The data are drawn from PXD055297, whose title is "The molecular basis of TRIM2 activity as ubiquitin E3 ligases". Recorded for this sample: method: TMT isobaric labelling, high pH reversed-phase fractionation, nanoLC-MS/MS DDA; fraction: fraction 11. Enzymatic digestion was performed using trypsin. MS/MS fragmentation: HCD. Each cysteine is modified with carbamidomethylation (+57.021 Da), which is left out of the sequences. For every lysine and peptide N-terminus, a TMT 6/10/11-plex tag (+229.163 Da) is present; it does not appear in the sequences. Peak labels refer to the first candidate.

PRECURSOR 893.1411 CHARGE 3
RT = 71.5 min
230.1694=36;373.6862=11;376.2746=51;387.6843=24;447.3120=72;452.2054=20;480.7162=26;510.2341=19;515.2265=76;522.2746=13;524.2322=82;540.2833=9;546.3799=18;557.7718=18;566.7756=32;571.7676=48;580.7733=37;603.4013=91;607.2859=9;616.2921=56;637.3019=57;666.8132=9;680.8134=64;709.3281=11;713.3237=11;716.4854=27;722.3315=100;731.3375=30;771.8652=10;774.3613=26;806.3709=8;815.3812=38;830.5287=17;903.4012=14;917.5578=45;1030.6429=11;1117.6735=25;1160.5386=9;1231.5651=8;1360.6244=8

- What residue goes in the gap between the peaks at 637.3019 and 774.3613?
  Observed difference: 137.0594. Matching residue: histidine (H). Residue mass: 137.0589.

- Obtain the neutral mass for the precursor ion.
  The m/z less the proton mass (1.00728), all multiplied by 3, is 2676.401 Da.

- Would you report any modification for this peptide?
  Yes. Reportable: deamidation on N3.

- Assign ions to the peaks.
  376.2746 [y1] | 447.3120 [y2] | 546.3799 [y3] | 603.4013 [y4] | 716.4854 [y5] | 830.5287 [y6] | 917.5578 [y7] | 1030.6429 [y8] | 1117.6735 [y9] | 522.2746 [b2] | 637.3019 [b3] | 774.3613 [b4] | 387.6843 [b4++] | 903.4012 [b5] | 452.2054 [b5++] | 480.7162 [b6++] | 524.2322 [b7++] | 1160.5386 [b8] | 580.7733 [b8++] | 616.2921 [b9++] | 1360.6244 [b10] | 680.8134 [b10++] | 731.3375 [b11++] | 515.2265 [b7-H2O++] | 571.7676 [b8-H2O++] | 607.2859 [b9-H2O++] | 722.3315 [b11-H2O++] | 771.8652 [b12-H2O++] | 815.3812 [b13-H2O++] | 230.1694 [cleaved tag]

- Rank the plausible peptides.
  YEN(+0.98)HEGSLAETVSISNLGVAK, probability 99%